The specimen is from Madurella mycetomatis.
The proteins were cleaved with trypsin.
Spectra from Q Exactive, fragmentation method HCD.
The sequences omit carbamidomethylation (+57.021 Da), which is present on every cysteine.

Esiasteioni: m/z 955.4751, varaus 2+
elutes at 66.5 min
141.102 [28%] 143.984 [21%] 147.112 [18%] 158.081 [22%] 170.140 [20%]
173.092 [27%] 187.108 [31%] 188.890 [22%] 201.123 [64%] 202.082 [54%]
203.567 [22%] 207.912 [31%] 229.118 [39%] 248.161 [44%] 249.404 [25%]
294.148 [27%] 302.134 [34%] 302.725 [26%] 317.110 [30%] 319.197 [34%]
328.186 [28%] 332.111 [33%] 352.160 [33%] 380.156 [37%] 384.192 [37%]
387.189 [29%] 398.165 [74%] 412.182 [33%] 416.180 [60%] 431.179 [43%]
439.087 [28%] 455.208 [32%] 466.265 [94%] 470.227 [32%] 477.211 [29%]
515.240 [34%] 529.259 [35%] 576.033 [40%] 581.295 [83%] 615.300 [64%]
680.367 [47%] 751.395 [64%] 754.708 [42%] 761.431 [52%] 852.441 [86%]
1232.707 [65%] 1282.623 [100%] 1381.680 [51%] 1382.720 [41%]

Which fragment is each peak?
y1 = 147.11, y2 = 248.16, y3 = 319.20, y4 = 466.27, y5 = 581.30, y6 = 680.37, y7 = 751.40, y8 = 852.44, y12 = 1282.62, y13 = 1381.68, b3 = 202.08, b5 = 416.18, b6 = 529.26, b5-H2O = 398.17, int TA = 173.09, int SV = 187.11, int VT = 201.12, int DI = 229.12, int SVD = 302.13, int VDI = 328.19, int SDE = 332.11, int TAVD = 387.19, int VSDE = 431.18

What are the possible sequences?
GGSVDIVSDEVTAVDFATK
Chance of being right: 99%

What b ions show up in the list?
b3, b5 and b6.

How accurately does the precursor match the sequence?
Error +2.1 ppm vs. calculated m/z 955.4731.

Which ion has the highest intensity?
The peak at m/z 1282.623 belongs to y12, i.e. the last 12 residues (SDEVTAVDFATK), charge 1+.